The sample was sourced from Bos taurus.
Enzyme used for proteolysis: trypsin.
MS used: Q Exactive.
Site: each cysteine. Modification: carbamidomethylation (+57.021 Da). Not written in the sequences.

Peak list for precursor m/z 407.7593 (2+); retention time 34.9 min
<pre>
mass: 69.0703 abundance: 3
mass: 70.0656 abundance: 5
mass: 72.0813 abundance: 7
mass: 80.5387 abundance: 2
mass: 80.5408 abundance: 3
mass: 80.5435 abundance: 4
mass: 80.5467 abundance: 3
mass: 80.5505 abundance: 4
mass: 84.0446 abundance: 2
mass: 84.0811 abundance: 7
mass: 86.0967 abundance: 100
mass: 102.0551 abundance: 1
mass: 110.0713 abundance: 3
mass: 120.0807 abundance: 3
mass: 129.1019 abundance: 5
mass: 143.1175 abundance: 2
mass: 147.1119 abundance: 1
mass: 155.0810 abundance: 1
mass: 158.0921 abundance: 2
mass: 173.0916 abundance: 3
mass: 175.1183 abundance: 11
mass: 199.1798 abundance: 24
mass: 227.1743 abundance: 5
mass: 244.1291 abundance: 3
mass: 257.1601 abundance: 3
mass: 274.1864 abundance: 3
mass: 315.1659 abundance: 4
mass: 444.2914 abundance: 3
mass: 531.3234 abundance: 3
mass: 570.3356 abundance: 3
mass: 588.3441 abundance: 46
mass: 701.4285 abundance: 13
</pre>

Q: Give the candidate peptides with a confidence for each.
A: {"ILGSVAVR": "near certain"}

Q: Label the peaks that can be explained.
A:
V immonium: 72.0813
L/I immonium: 86.0967
y1-NH3: 158.0921
y1: 175.1183
a2: 199.1798
b2: 227.1743
GSV internal: 244.1291
y2-NH3: 257.1601
y2: 274.1864
GSVA internal: 315.1659
y4: 444.2914
y5: 531.3234
y6-H2O: 570.3356
y6: 588.3441
y7: 701.4285